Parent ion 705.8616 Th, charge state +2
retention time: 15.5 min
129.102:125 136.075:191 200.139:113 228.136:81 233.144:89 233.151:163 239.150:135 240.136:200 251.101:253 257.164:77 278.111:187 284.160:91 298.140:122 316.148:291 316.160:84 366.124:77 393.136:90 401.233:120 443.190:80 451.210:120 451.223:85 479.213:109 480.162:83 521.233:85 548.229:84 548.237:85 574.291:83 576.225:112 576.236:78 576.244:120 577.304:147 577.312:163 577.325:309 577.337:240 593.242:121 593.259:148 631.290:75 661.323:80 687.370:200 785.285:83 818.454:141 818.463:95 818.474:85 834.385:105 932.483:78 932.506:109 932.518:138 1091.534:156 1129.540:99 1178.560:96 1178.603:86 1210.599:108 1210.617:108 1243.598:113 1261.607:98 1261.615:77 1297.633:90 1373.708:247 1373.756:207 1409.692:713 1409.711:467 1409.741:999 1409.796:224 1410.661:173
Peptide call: LSDYNIQKESTL 99%
Molecular formula: C61H99N15O23
Cleavages seen: 8 of 11
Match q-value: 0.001
Measured neutral mass: 1409.709 Da
Annotation:
m/z 136.075: imm. Y
m/z 233.151: y2
m/z 298.140: b3-H2O
m/z 316.148: b3
m/z 366.124: int SDY
m/z 393.136: int DYN
m/z 451.223: a4
m/z 479.213: b4
m/z 576.225: b5-NH3
m/z 577.325: y5
m/z 593.259: b5
m/z 687.370: y6-H2O
m/z 818.463: y7
m/z 834.385: b7
m/z 932.506: y8
m/z 1091.534: b9
m/z 1178.560: b10
m/z 1210.599: y10
m/z 1261.607: b11-H2O
m/z 1297.633: y11

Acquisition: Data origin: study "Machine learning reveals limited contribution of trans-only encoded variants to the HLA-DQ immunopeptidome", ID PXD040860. The sample comes from Homo sapiens. Sample details: run type: fraction series; strain: IHW09023; material: HLA-homozygous B lymphoblastoid cells; medium: RPMI with 15% fetal bovine serum and sodium pyruvate; extract: HLA-DQ-bound peptides (SPVL3 antibody affinity eluate); fraction: RP-HPLC fraction 19. Protease digestion: not performed. Instrument: TripleTOF 5600.